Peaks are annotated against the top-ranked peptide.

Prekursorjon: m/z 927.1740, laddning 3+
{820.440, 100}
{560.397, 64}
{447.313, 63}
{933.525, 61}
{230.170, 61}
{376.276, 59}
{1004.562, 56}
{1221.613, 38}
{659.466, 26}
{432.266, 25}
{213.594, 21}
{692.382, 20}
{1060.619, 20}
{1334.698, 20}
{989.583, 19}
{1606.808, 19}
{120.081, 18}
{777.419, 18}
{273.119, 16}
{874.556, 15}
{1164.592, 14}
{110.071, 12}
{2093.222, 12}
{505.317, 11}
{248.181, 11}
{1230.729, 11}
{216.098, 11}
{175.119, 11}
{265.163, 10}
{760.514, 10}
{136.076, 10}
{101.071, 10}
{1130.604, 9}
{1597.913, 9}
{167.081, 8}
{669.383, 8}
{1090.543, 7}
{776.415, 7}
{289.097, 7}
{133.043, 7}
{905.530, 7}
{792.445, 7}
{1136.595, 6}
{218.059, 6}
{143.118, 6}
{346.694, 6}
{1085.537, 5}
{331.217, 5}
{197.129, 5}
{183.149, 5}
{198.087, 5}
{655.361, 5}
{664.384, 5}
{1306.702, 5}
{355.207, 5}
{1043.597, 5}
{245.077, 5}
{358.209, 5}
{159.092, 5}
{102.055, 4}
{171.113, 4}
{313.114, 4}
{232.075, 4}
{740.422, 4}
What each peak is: b5 at 820.440; y3 at 560.397; y2 at 447.313; b6 at 933.525; tag ion at 230.170; y1 at 376.276; b7 at 1004.562; b9 at 1221.613; y4 at 659.466; b2 at 432.266; b4 at 692.382; y8 at 1060.619; b10 at 1334.698; y7 at 989.583; b13 at 1606.808; int. SQG at 273.119; y6 at 874.556; b8 at 1164.592; y10 at 1230.729; int. SQ at 216.098; y5 at 760.514; Y immonium at 136.076; Q immonium at 101.071; y14-H2O at 1597.913; int. AC[Carbamidomethyl]G at 289.097; C(cam) immonium at 133.043; a6 at 905.530; a5 at 792.445; a8 at 1136.595; int. C[Carbamidomethyl]G at 218.059; int. GI-CO at 143.118; b1 at 331.217; int. SQ-H2O at 198.087; a4 at 664.384; a10 at 1306.702; y8-NH3 at 1043.597; int. GI at 171.113; int. AC[Carbamidomethyl] at 232.075
Proposed peptide: [TMT6plex]-TTPYQIAC[Carbamidomethyl]GISQGLADNTVIAK[TMT6plex]
P(correct): 99%
Modified residues: a TMT 6/10/11-plex tag on the N-terminus, carbamidomethylation on C8 and a TMT 6/10/11-plex tag on K22; Molecular formula: C116[13C]8H205N29[15N]2O38S; Precursor mass error: +0.4 ppm; From protein: Threonine--tRNA ligase 1, cytoplasmic (TARS1, P26639); Protein positions: 100-121; Precursor neutral mass: 2778.500 Da; Stretches of unproven order: P3-Y4, S11-Q12

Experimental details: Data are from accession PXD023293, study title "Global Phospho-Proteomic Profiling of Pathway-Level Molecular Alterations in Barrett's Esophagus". Sample source (organism): Homo sapiens. Protease: trypsin. Acquired on Q Exactive HF-X. Peaks come from MaxQuant's processed lists, in which most multiply charged fragments are given as 1+.